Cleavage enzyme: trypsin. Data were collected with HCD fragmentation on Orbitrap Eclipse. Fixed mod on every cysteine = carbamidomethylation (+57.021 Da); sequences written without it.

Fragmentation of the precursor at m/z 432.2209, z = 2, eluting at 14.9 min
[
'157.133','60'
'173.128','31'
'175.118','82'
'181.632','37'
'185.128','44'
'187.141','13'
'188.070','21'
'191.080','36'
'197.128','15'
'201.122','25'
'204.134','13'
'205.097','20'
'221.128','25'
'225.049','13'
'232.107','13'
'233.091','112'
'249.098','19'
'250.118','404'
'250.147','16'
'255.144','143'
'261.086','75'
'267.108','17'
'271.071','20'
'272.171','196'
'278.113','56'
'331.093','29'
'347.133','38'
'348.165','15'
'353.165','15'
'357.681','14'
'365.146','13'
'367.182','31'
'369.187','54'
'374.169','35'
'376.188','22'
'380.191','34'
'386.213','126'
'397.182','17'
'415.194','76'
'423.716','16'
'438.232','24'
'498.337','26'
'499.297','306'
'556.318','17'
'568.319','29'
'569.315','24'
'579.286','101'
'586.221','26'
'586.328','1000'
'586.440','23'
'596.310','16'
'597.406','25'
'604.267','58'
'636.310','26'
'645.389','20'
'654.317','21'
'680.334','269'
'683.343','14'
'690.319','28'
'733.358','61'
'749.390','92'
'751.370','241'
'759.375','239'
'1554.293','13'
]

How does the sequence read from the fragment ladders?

The precursor at m/z 432.2209 with charge 2+ has a neutral mass of 862.427 Da.

From a start of water plus a proton (19.018), the y ions read from the C-terminal end:
y1 175.118: +156.100 = R
y2 272.171: +97.053 = P
y3 386.213: +114.042 = N
y4 499.297: +113.084 = L/I
y5 586.328: +87.031 = S
y6 749.390: +163.062 = Y
Spacing between the final y ion and MH+: 114.04 = N

We read the b series from the N-terminus, starting from a proton (1.007):
b2 278.113: +277.106 = a mass that would fit N + Y
b3 365.146: +87.033 = S

The peptide NYSLNPR is the match, with a theoretical mass of 862.430 Da. The masses do not tell L from I, so that choice is not read from the ladders.

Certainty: 0.99
Matched peaks:
- SL-CO internal, 173.13
- y1, 175.12
- SL internal, 201.12
- a2, 250.12
- y2-NH3, 255.14
- b2-NH3, 261.09
- y2, 272.17
- b2, 278.11
- b3-H2O, 347.13
- b3, 365.15
- y3-NH3, 369.19
- y3, 386.21
- y4, 499.30
- y5-H2O, 568.32
- y5, 586.33
- y6, 749.39